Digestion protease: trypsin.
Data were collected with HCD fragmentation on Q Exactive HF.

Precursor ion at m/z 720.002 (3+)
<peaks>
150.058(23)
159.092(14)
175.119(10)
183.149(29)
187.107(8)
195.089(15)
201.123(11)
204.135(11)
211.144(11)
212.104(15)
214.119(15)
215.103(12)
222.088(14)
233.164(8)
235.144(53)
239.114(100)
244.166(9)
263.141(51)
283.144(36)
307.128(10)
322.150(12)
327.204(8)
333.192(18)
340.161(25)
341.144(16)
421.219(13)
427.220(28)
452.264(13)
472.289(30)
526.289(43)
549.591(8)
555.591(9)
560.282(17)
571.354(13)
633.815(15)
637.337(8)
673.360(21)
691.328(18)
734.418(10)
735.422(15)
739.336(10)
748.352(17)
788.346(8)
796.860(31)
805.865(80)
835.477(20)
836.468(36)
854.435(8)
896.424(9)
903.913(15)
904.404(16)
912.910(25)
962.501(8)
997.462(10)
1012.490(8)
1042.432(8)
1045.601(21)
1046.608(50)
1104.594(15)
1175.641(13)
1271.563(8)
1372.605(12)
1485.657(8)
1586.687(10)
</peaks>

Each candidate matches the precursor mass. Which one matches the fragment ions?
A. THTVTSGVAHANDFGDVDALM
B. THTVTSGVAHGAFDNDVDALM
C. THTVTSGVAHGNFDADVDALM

THTVTSGVAHGAFDNDVDALM, option B.

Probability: 99%
What each peak is:
239.11: b2
805.87: b16 2+
263.14: y2
796.86: b16-H2O 2+
340.16: b3
912.91: b18 2+
150.06: y1
691.33: b14 2+
748.35: b15 2+
560.28: b12 2+
904.40: b18-NH3 2+
903.91: b18-H2O 2+
633.82: b13 2+
421.22: b4-H2O
322.15: b3-H2O
854.44: b9